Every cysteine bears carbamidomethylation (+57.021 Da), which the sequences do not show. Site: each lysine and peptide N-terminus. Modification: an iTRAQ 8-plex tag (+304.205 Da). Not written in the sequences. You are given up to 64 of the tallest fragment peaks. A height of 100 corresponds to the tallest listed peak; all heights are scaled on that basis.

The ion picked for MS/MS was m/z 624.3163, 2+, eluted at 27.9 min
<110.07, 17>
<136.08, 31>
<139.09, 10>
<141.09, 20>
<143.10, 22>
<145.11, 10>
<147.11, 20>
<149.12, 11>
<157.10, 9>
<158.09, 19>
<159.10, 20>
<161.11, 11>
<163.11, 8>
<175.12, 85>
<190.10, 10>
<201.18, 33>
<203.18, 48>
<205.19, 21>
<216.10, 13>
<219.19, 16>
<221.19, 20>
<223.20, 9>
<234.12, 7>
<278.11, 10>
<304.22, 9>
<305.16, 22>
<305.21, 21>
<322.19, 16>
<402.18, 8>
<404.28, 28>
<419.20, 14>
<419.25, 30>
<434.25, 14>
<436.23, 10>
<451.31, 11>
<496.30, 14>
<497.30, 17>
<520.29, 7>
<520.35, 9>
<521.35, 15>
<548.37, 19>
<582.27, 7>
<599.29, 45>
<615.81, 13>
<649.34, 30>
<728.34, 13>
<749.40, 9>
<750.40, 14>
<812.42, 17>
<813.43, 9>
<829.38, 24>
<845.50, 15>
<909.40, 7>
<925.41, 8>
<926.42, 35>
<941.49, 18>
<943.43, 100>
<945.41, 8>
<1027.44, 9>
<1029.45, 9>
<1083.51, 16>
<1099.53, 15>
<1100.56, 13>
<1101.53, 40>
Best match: NTEYNFR 0.99
Mods: only the fixed ones
Calculated monoisotopic mass: 1246.6249 Da
Share of listed intensity explained: 31%
Bonds covered: 6 of 6
Cleavage: one end was not made by the enzyme
Peak identities:
175.12: y1
599.29: y4
136.08: imm(Y)
649.34: b3
419.25: b1
829.38: y6
305.16: y2-NH3
158.09: y1-NH3
812.42: b4
322.19: y2
419.20: y3-NH3
615.81: p-NH3²⁺
728.34: y5
436.23: y3
582.27: y4-NH3

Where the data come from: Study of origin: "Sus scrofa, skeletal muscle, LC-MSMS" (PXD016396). organism=Sus scrofa domesticus. The sample: run type: fraction series; strain: Duroc x Landrace x Large White crossbred; material: longissimus dorsi skeletal muscle; multiplexed diets: control (1.31% lysine), lysine deficiency (0.83% lysine), lysine rescue, pooled reference; fraction: 10. The protease here was trypsin. Instrument: Orbitrap Fusion; fragmentation: HCD.